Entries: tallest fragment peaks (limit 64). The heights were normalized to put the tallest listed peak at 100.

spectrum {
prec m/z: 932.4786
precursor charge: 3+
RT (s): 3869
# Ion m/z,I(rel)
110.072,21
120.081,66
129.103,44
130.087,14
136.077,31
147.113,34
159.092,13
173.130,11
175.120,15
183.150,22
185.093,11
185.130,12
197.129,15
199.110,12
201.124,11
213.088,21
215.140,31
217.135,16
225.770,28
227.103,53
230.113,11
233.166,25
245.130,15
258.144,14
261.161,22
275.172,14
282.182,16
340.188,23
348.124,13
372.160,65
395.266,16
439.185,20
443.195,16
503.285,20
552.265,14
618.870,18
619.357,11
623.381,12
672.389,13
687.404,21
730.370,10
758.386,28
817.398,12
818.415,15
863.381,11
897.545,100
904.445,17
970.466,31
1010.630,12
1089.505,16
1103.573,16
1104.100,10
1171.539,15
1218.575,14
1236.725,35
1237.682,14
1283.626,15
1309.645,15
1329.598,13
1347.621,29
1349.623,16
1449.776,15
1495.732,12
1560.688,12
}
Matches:
  EIM[Oxidation]AEPERFVEPDPELPLALLDQK - 90%
Modified residues: oxidation on M3 | Chemical formula: C125H199N29O41S | Calculated monoisotopic mass: 2794.4099 Da | Mass error: +1.5 ppm | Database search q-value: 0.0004 | Neutral mass: 2794.414 Da | Order taken from the database: E1-V10, P12-D13, P14-E15, P17-L18, A19-L20, L21-D22
Labelled peaks: 120.081 F immonium; 129.103 y1-H2O; 130.087 y1-NH3; 147.113 y1; 215.140 a2; 258.144 y2-NH3; 275.172 y2; 282.182 int(PLA); 340.188 int(PEL); 348.124 int(M[Oxidation]AE); 372.160 b3-H2O; 395.266 int(LPLA); 439.185 int(EPDP); 443.195 b4-H2O; 503.285 y4; 552.265 int(PDPEL); 618.870 y11²⁺; 623.381 int(PLALLD); 687.404 y6; 758.386 int(PERFVE); 897.545 y8; 1010.630 y9; 1218.575 b10; 1236.725 y11; 1283.626 b11-CH4SO; 1347.621 b11

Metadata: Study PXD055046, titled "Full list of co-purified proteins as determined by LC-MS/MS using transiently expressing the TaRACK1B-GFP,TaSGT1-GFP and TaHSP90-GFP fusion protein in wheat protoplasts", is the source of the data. The sample was prepared from Triticum aestivum. Conditions of this sample: material: protoplasts; genotype: transient expression of TaSGT1-GFP; treatment: bait TaSGT1-GFP; time: 16 h after transfection; extract: immunoprecipitation eluate. The proteins were cleaved with trypsin. Fragmented by HCD.